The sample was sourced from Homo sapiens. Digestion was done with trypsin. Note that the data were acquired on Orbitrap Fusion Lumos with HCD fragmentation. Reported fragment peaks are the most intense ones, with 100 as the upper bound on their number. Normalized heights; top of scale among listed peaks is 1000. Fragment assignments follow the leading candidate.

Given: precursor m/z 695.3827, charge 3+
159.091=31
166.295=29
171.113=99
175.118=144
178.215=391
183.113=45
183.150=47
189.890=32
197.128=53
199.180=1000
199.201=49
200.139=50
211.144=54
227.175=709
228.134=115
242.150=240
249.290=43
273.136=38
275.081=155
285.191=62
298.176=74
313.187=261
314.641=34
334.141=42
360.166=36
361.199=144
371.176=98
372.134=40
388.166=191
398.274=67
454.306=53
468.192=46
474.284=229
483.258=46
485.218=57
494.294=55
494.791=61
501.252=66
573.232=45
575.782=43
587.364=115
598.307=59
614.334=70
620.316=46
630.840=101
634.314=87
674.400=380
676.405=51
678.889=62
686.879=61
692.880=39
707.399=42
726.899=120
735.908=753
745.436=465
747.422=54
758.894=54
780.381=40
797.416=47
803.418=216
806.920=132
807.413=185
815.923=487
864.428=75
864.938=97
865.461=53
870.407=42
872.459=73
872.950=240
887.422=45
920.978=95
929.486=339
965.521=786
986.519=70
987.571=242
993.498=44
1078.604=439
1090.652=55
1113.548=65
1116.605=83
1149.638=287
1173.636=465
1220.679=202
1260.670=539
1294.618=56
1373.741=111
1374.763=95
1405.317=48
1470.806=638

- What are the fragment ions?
  * 175.118 = y1+
* 361.199 = y2+
* 474.284 = y3+
* 587.364 = y4+
* 674.400 = y5+
* 745.436 = y6+
* 987.571 = y7+
* 494.294 = y7++
* 1116.605 = y8+
* 1173.636 = y9+
* 1260.670 = y10+
* 630.840 = y10++
* 1373.741 = y11+
* 1470.806 = y12+
* 735.908 = y12++
* 815.923 = y13++
* 872.950 = y14++
* 929.486 = y15++
* 227.175 = b2+
* 454.306 = b4+
* 614.334 = b5+
* 726.899 = y12-H2O++
* 806.920 = y13-H2O++
* 807.413 = y13-NH3++
* 864.428 = y14-NH3++
* 920.978 = y15-NH3++
* 797.416 = b14-NH3++
* 199.180 = a2+
* 183.150 = PL-CO internal
* 200.139 = LN-CO internal
* 211.144 = PL internal
* 228.134 = LN internal
* 275.081 = NC(cam) internal
* 298.176 = PLS internal
* 371.176 = C(cam)PL internal
* 372.134 = NC(cam)P internal
* 388.166 = LNC(cam) internal
* 485.218 = LNC(cam)P internal
* 501.252 = LLNC(cam) internal
* 159.091 = imm W
* 494.791 = y7++ isotope
* 864.938 = y14-NH3++ isotope

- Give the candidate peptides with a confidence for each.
  LLLNC(cam)PLSGEK(gg)ASLLWR
Confidence: 0.99